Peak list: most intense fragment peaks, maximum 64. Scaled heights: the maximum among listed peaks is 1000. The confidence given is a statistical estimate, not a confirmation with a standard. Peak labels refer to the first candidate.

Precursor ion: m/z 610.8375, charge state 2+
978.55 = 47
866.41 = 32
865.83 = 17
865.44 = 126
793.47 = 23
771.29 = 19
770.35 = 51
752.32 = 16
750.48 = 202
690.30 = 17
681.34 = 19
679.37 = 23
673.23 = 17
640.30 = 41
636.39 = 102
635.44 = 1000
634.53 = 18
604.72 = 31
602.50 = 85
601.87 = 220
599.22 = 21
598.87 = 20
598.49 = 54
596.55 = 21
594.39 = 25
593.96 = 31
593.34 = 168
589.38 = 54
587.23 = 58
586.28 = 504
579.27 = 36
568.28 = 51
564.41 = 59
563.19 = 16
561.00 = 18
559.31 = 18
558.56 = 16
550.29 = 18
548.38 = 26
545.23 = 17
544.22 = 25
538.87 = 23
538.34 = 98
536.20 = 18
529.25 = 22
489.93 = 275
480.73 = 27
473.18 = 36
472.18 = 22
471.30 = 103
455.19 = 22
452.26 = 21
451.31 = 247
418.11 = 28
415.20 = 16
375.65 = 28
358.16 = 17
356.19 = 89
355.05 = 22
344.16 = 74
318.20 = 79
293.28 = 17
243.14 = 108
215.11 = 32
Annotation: {"451.31": "y1 +K[TMTpro]", "538.34": "y2 +S", "635.44": "y3 +P", "750.48": "y4 +D", "865.44": "y5 +D", "978.55": "y6 +L", "489.93": "y6²⁺", "243.14": "b2 +LE", "356.19": "b3 +L", "471.30": "b4 +D", "586.28": "b5 +D", "770.35": "b7 +PS", "568.28": "b5-H2O", "215.11": "a2", "601.87": "p-H2O²⁺", "452.26": "y1 iso1", "472.18": "b4 iso1", "587.23": "b5 iso1", "636.39": "y3 iso1", "771.29": "b7 iso1"}
Proposed peptide: LELDDPSK[TMTpro] - high
Modified residues: a TMTpro tag on K8 | Formula: C47[13C]7H90N10[15N]2O19 | Calculated mass: 1219.6621 Da | Cleavages seen: 6 of 7 | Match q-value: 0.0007 | Protein: Acetyl-CoA carboxylase 2 (ACACB, O00763) | Protein positions: 961-968 | Observed mass: 1219.660 Da | Residues the ladder does not order: L1-E2

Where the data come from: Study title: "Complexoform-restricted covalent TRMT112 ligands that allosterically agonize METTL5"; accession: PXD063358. The sample originates from Homo sapiens. Digest: trypsin. Fragment ions were generated by CID. Fragment m/z values are accurate only to about 0.5.